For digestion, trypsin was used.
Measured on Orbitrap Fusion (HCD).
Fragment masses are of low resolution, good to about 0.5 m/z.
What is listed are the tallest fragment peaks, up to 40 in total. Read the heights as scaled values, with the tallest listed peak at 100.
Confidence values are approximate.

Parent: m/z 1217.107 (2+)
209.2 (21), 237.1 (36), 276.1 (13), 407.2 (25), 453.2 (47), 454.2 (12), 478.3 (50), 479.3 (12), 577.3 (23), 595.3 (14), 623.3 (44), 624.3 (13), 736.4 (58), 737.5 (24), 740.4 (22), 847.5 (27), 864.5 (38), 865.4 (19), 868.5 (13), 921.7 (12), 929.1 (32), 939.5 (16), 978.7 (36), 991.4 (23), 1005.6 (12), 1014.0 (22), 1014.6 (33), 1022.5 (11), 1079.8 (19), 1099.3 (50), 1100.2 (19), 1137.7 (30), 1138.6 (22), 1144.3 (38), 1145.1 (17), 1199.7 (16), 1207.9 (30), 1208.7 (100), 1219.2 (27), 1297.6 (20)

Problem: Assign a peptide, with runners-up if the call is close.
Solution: HVTDGLLKGTDASQAAQYVAMEK [0.99]

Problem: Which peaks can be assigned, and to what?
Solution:
ion	m/z
a2	209.2
b2	237.1
y2	276.1
y3	407.2
b4	453.2
b4+i	454.2
y4	478.3
y4+i	479.3
y5	577.3
a6	595.3
b6	623.3
b6+i	624.3
b7	736.4
b7+i	737.5
y6	740.4
b8-NH3	847.5
b8	864.5
b8+i	865.4
y7	868.5
b9	921.7
b18²⁺	929.1
y8	939.5
b19²⁺	978.7
y19²⁺	991.4
b10-NH3	1005.6
b10	1022.5
b21²⁺	1079.8
y21²⁺	1099.3
b11	1137.7
y10	1138.6
b22²⁺	1144.3
precursor-H2O²⁺	1207.9

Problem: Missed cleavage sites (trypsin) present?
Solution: Missed cleavage count: 1; located after K8.

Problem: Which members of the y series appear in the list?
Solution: y2, y3, y4, y5, y6, y7, y8, y10, y19 and y21.

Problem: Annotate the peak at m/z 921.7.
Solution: The annotation at m/z 921.7 is b9, which stands for the first 9 residues (HVTDGLLKG), charge 1+.